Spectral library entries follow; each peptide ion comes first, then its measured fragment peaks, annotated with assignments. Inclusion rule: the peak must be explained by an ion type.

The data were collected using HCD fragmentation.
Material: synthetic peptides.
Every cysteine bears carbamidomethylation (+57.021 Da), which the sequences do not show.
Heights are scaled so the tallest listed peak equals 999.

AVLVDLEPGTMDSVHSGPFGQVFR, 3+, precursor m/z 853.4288
mz 143.118 intens 82 "a2+"
mz 171.113 intens 123 "b2+"
mz 175.118 intens 18 "y1+"
mz 185.165 intens 46 "internal VL-CO"
mz 201.123 intens 18 "internal DL-CO"
mz 213.160 intens 29 "internal VL"
mz 229.118 intens 27 "internal DL"
mz 243.133 intens 17 "internal LE"
mz 284.196 intens 230 "b3+"
mz 322.187 intens 15 "y2+"
mz 328.186 intens 92 "internal LVD"
mz 355.269 intens 26 "a4+"
mz 358.159 intens 23 "internal DLE"
mz 383.264 intens 41 "b4+"
mz 441.269 intens 14 "internal LVDL"
mz 457.226 intens 21 "internal VDLE"
mz 498.291 intens 45 "b5+"
mz 502.196 intens 41 "internal PGTMD"
mz 606.341 intens 19 "y5+"
mz 611.377 intens 23 "b6+"
mz 716.851 intens 17 "y13++"
mz 740.415 intens 28 "b7+"
mz 782.367 intens 27 "y14++"
mz 832.897 intens 14 "y15++"
mz 850.464 intens 24 "y7+"
mz 861.406 intens 44 "y16++"
mz 900.929 intens 72 "y17-H2O++"
mz 907.476 intens 71 "y8+"
mz 909.933 intens 999 "y17++"
mz 965.449 intens 147 "y18-H2O++"
mz 974.453 intens 99 "y18++"
mz 994.510 intens 87 "y9+"
mz 1030.996 intens 92 "y19++"
mz 1079.492 intens 32 "y20-H2O++"
mz 1088.510 intens 271 "y20++"
mz 1131.566 intens 102 "y10+"
mz 1138.051 intens 117 "y21++"
mz 1194.598 intens 42 "y22++"
mz 1230.633 intens 17 "y11+"
mz 1317.663 intens 41 "y12+"
mz 1432.695 intens 21 "y13+"
mz 1818.851 intens 19 "y17+"
Confidence: near certain

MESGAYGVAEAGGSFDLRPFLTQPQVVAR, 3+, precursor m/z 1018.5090
mz 136.076 intens 185 "immonium Y"
mz 145.061 intens 38 "internal SG"
mz 171.113 intens 32 "internal VA"
mz 175.119 intens 211 "y1+"
mz 201.086 intens 57 "internal AE"
mz 216.098 intens 115 "internal SGA"
mz 221.092 intens 46 "internal YG"
mz 226.118 intens 118 "internal QP"
mz 228.134 intens 38 "internal QV"
mz 229.131 intens 39 "y2-NH3+"
mz 233.095 intens 156 "a2+"
mz 245.127 intens 39 "internal PF"
mz 246.155 intens 36 "y2+"
mz 261.090 intens 168 "b2+"
mz 270.193 intens 43 "internal LR"
mz 272.124 intens 32 "internal AEA"
mz 292.128 intens 42 "internal GAY"
mz 320.161 intens 35 "internal YGV"
mz 325.187 intens 95 "internal PQV"
mz 345.143 intens 57 "internal ESGA"
mz 348.121 intens 45 "b3+"
mz 387.133 intens 32 "b4-H2O+"
mz 424.255 intens 40 "internal PQVV"
mz 448.187 intens 30 "a5+"
mz 476.179 intens 33 "b5+"
mz 652.379 intens 43 "y6-NH3+"
mz 669.404 intens 175 "y6+"
mz 697.898 intens 31 "y12-NH3++"
mz 706.409 intens 63 "y12++"
mz 762.953 intens 999 "y13++"
mz 797.461 intens 58 "y7+"
mz 898.504 intens 67 "y8+"
mz 966.029 intens 33 "y17++"
mz 994.539 intens 132 "y18++"
mz 1011.588 intens 45 "y9+"
mz 1030.057 intens 217 "y19++"
mz 1085.584 intens 33 "y20-H2O++"
mz 1094.585 intens 119 "y20++"
mz 1130.101 intens 299 "y21++"
mz 1179.637 intens 85 "y22++"
mz 1208.148 intens 219 "y23++"
mz 1255.716 intens 422 "y11+"
mz 1289.669 intens 132 "y24++"
mz 1394.793 intens 32 "y12-NH3+"
mz 1397.204 intens 37 "y27++"
Confidence: near certain